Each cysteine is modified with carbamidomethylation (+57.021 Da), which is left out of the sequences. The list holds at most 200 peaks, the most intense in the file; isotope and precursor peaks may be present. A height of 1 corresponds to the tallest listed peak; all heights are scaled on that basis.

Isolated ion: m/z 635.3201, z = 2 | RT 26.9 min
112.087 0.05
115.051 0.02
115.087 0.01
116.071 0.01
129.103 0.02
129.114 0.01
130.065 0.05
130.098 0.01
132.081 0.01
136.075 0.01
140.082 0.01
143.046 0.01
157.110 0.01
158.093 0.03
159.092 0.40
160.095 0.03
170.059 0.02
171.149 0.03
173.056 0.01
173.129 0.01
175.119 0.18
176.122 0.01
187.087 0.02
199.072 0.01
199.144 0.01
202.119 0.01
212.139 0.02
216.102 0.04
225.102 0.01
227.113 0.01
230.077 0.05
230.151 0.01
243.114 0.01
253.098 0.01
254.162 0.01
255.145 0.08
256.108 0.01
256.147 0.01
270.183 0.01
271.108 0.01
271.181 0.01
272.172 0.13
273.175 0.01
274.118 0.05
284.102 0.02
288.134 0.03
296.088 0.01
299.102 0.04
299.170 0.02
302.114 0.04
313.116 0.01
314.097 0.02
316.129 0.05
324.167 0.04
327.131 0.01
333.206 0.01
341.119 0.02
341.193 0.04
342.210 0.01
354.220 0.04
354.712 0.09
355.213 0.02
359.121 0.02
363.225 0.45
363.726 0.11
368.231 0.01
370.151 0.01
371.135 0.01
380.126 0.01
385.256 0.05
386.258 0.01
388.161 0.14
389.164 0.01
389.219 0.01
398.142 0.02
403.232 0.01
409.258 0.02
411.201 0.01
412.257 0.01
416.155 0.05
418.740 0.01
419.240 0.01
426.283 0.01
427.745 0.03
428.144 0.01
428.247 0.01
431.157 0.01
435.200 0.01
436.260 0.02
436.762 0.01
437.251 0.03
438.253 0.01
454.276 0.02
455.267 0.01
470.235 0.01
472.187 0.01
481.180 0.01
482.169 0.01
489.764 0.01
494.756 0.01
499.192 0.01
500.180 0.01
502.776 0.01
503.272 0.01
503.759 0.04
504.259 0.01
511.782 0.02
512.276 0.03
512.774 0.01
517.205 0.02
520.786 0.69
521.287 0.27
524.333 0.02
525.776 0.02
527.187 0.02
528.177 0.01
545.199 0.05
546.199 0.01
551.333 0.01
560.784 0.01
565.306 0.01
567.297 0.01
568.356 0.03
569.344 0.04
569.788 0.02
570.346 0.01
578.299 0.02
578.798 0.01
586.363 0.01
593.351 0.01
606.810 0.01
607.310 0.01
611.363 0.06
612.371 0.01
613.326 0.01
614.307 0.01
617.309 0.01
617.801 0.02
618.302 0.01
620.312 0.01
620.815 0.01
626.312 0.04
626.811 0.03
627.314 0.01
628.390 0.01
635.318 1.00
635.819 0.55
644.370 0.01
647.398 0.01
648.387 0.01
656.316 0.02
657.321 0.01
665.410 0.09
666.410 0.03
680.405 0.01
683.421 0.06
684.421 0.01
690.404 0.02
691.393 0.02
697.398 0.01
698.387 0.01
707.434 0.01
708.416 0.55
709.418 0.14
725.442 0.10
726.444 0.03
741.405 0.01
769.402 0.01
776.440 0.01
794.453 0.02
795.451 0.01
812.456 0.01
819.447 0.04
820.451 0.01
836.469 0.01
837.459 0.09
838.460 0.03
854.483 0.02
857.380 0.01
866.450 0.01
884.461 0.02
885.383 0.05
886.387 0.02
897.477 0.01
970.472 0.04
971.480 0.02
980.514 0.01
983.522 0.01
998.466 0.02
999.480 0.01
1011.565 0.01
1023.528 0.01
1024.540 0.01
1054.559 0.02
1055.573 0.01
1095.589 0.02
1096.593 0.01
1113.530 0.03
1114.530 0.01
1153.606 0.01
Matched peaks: R-NH3 immonium 112.087, b2 115.051, R immonium 129.114, y1-H2O 157.110, y1-NH3 158.093, W immonium 159.092, W immonium iso1 160.095, internal GD 173.056, y1 175.119, y1 iso1 176.122, b3 230.077, y2-H2O 254.162, y2-NH3 255.145, y2-NH3 iso1 256.147, y2 272.172, y2 iso1 273.175, internal DW-CO 274.118, internal WE-CO 288.134, internal DW 302.114, internal WE 316.129, internal PSR 341.193, y6-H2O++ 354.220, y6-NH3++ 354.712, y6-NH3++ iso1 355.213, y6++ 363.225, y6++ iso1 363.726, y3-NH3 368.231, y3 385.256, y3 iso1 386.258, a4 388.161, a4 iso1 389.164, b4-H2O 398.142, b4 416.155, y7-H2O++ 418.740, y7-H2O++ iso1 419.240, y7++ 427.745, y7++ iso1 428.247, internal DWE 431.157, internal PSRI 454.276, internal EPSR 470.235, y8-H2O++ 511.782, y8-NH3++ 512.276, y8-NH3++ iso1 512.774, a5 517.205, y8++ 520.786, y8++ iso1 521.287, y4-NH3 524.333, b5-H2O 527.187, b5 545.199, b5 iso1 546.199, internal PSRIP 551.333, y9-NH3++ 569.788, y9++ 578.299, y9++ iso1 578.798, y10++ 606.810, y10++ iso1 607.310, y5-NH3 611.363, y5-NH3 iso1 612.371, p-H2O++ 626.312, p-H2O++ iso1 626.811, p-H2O++ iso2 627.314, y5 628.390, p++ 635.318, p++ iso1 635.819, y6-H2O 707.434, y6-NH3 708.416, y6-NH3 iso1 709.418, y6 725.442, y6 iso1 726.444, y7-H2O 836.469, y7-NH3 837.459, y7-NH3 iso1 838.460, y7 854.483, b8 885.383, b8 iso1 886.387, a9 970.472, a9 iso1 971.480, b9 998.466, y8-NH3 1023.528
Assignment: GGDWEPSRIPR
Posterior probability: 0.99
PTMs: none
Precursor mass error: -0.4 ppm
Intensity explained: 79%
Bond coverage: 9 of 10

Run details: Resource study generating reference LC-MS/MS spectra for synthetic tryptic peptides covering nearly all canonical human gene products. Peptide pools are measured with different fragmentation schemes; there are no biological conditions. Sample details: run type: standard. The peptide ions were fragmented by HCD. These are synthetic peptides, not a digest.